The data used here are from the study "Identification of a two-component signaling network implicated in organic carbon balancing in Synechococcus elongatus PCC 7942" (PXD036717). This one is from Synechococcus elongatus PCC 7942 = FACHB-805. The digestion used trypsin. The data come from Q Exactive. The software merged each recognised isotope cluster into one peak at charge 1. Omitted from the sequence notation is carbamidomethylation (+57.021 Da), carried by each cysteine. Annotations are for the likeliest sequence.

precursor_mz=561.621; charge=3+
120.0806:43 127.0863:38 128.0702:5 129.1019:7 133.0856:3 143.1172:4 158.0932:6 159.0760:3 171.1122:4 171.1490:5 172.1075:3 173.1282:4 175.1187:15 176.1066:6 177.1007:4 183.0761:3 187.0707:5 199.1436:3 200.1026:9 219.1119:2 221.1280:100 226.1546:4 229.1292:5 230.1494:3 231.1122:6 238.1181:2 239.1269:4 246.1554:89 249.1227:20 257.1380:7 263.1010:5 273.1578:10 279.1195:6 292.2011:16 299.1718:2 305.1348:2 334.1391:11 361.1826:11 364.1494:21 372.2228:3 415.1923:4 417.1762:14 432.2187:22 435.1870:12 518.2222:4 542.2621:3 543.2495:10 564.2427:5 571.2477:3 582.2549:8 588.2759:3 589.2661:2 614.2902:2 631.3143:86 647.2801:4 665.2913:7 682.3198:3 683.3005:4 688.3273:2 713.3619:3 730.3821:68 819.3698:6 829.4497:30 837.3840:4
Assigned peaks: 175.12 = y1, 246.16 = y2, 361.18 = y3, 432.22 = y4, 631.31 = y6, 730.38 = y7, 829.45 = y8, 249.12 = b2, 364.15 = b3, 435.19 = b4, 582.25 = b5, 683.30 = b6, 158.09 = y1-17, 229.13 = y2-17, 415.19 = y4-17, 542.26 = y5-18, 543.25 = y5-17, 614.29 = y6-17, 713.36 = y7-17, 231.11 = b2-18, 417.18 = b4-18, 564.24 = b5-18, 665.29 = b6-18, 221.13 = a2, 143.12 = int. VA-28, 159.08 = int. DA-28, 171.11 = int. VA, 171.15 = int. VV-28, 172.11 = int. AQ-28, 187.07 = int. DA, 199.14 = int. VV, 200.10 = int. AQ, 219.11 = int. AF, 263.10 = int. FD, 299.17 = int. VAQ, 334.14 = int. FDA, 372.22 = int. TK(carb)V, 120.08 = imm. F
What it could be:
#1 TFDAFTK(carb)VVAQADAR [0.90]
Modified residues: carbamylation on K7
Calculated mass: 1681.8424 Da
Intensity explained: 81%
Bond coverage: 12 of 14